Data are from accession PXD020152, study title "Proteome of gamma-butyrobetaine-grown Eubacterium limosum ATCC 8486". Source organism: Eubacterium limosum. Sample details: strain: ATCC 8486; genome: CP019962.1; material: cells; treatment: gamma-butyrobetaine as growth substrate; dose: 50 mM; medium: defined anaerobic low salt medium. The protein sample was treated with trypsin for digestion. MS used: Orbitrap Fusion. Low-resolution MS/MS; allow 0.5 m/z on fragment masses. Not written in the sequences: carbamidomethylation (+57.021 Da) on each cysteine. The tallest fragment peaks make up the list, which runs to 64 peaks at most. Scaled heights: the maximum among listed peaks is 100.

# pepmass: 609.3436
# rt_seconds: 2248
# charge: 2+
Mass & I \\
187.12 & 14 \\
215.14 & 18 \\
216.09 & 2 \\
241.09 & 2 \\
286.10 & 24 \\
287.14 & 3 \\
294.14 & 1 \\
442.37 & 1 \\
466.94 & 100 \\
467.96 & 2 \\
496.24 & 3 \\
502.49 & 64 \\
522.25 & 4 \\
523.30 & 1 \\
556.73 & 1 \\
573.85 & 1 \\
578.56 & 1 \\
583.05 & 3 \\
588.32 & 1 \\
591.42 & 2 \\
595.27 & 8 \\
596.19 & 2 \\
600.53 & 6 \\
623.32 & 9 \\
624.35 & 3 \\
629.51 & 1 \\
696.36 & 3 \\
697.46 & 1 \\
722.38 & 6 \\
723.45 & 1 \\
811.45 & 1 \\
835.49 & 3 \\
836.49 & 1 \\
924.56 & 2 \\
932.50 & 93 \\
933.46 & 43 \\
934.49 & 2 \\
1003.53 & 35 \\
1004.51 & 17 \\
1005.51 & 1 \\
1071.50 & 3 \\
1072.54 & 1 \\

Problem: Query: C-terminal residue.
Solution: Lysine, K.

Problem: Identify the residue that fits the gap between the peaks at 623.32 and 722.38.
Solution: The peaks are 99.06 apart, matching valine (V) with residue mass 99.07.

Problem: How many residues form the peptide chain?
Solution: Residue count: 11.

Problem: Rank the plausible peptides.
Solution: DVAPLVTDLFK
Probability correct: 99%

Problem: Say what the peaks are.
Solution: 187.12 = a2, 215.14 = b2, 286.10 = b3, 294.14 = y2, 466.94 = y8++, 496.24 = b5, 502.49 = y9++, 522.25 = y4, 523.30 = y4 iso1, 595.27 = b6, 596.19 = b6 iso1, 600.53 = precursor-H2O++, 623.32 = y5, 624.35 = y5 iso1, 696.36 = b7, 697.46 = b7 iso1, 722.38 = y6, 723.45 = y6 iso1, 835.49 = y7, 836.49 = y7 iso1, 932.50 = y8, 933.46 = y8 iso1, 1003.53 = y9, 1004.51 = y9 iso1, 1071.50 = b10, 1072.54 = b10 iso1

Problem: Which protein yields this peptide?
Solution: S-ribosylhomocysteine lyase (B2M23_09800, A0AAC9QUF3), residues 97 to 107.

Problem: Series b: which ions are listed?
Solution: b2, b3, b5, b6, b7 and b10.